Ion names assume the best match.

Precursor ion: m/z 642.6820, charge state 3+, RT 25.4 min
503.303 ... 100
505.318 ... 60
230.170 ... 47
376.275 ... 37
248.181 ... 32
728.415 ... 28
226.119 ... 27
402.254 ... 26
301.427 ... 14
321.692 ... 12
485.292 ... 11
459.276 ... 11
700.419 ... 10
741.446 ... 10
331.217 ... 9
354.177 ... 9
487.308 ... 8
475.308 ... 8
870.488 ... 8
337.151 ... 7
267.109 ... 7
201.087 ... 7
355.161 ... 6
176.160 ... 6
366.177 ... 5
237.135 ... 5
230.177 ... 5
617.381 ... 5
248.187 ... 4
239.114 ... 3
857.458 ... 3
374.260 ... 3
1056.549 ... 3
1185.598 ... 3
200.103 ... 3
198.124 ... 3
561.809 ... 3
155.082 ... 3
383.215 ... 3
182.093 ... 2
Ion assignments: y1 +K[+229.1629] at 376.275, y2 +E at 505.318, y3++ +H at 321.692, y4 +V at 741.446, y5 +E at 870.488, b1 +[+229.1629]-T at 331.217, b2 +A at 402.254, b3 +T at 503.303, b5 +PQ at 728.415, b6 +Q[+0.9840] at 857.458, b8 +AQ at 1056.549, b9 +E at 1185.598, y2-H2O at 487.308, b3-H2O at 485.292, a2 at 374.260, a3 at 475.308, a5 at 700.419, PQ-CO internal at 198.124, AQ internal at 200.103, Q[+0.9840]A internal at 201.087, PQ internal at 226.119, VH internal at 237.135, HE-CO internal at 239.114, HE internal at 267.109, PQQ[+0.9840] internal at 355.161, EVH internal at 366.177, intact tag at 230.170
First choice: [+229.1629]-TATPQQ[+0.9840]AQEVHEK[+229.1629] (probable); [+229.1629]-TATPQQAQ[+0.9840]EVHEK[+229.1629] (unlikely)
Chemical formula: C77[13C]8H138N20[15N]2O28
Theoretical neutral mass: 1925.0260 Da
Explained intensity: 81%
Bond coverage: 10 of 12
Protein match: Triosephosphate isomerase (Tpi1, P17751)
Position in protein: 176-188
Neutral mass: 1925.024 Da
Order not shown by the fragments: P4-Q5, A7-Q8

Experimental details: Species: Mus musculus. Experimental condition: run type: fraction series; material: hippocampus; time: 12 months of age; extract: RIPA-insoluble fraction (8 M urea, 2% SDS); tmt mix: wild type and N40K transgenic; fraction: 28. Peptides were generated by digestion with trypsin. Spectra from Q Exactive HF, fragmentation method HCD.